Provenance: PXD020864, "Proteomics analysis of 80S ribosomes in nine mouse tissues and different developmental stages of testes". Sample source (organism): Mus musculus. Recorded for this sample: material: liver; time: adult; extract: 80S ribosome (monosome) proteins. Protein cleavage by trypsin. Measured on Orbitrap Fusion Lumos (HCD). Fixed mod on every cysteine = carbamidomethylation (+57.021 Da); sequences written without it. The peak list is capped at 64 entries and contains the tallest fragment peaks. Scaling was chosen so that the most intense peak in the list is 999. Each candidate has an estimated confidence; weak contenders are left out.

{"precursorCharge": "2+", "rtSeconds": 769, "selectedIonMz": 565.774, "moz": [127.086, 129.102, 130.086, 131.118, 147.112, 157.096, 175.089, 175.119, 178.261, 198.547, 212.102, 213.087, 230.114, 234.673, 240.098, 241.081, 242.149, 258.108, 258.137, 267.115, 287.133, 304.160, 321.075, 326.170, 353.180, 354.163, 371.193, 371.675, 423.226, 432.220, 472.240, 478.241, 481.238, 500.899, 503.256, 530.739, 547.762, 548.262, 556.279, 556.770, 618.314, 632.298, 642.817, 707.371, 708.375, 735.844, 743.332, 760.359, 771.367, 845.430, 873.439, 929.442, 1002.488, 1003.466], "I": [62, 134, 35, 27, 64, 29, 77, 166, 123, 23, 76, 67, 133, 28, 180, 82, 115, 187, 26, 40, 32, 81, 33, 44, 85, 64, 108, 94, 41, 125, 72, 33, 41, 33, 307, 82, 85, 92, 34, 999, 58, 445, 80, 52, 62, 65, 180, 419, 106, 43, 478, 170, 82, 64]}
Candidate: QELQEAQER
Assignment confidence: confident
Runners-up: none
Modifications: none
Theoretical neutral mass: 1129.5364 Da
Backbone bonds with an ion: 8 of 8
Fragment matches: precursor-H2O++ 556.770, y(7) 873.439, y(5) 632.298, y(6) 760.359, y(4) 503.256, b(2) 258.108, b(2)-H2O 240.098, y(6)-NH3 743.332, y(1) 175.119, a(2) 230.114, y(3) 432.220, internal-LQ 242.149, b(3) 371.193, y(6)-H2O++ 371.675, b(3)-H2O 353.180, y(8) 1002.488, b(2)-NH3 241.081, y(2) 304.160, b(3)-NH3 354.163, b(4)-H2O 481.238, y(2)-NH3 287.133